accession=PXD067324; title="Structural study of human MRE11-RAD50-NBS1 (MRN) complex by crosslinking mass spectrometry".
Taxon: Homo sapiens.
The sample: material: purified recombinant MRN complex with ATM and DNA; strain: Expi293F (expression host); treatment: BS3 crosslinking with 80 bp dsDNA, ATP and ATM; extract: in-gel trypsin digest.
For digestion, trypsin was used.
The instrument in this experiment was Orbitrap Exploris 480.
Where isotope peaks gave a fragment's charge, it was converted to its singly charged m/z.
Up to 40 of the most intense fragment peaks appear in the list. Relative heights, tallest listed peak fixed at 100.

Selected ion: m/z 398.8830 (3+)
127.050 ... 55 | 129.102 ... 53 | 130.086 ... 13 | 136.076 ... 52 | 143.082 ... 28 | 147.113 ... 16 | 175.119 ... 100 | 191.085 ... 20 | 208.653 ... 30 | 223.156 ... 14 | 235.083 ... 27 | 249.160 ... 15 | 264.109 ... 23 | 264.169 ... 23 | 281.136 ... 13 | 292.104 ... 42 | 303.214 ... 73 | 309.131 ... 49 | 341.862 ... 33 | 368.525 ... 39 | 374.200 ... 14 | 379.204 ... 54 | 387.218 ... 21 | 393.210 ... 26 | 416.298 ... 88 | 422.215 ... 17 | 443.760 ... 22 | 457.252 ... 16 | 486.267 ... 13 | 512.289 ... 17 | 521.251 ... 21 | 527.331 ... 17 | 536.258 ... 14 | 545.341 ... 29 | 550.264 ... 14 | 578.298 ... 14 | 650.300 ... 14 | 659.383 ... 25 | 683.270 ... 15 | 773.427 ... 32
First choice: [+57.0215]-NHINNELKR - likely, 80% / NH[+57.0215]INNELKR - long shot, 10%
Source protein: DNA repair protein RAD50 (RAD50, Q92878)
Protein's organism: Homo sapiens
Fragment assignments (first sequence):
175.12  y1
303.21  y2
416.30  y3
208.65  y3²⁺
545.34  y4
659.38  y5
773.43  y6
387.22  y6²⁺
443.76  y7²⁺
512.29  y8²⁺
341.86  y8³⁺
309.13  b2
422.22  b3
536.26  b4
650.30  b5
527.33  y4-H2O
264.17  y4-H2O²⁺
292.10  b2-NH3
281.14  a2
393.21  parent-NH3³⁺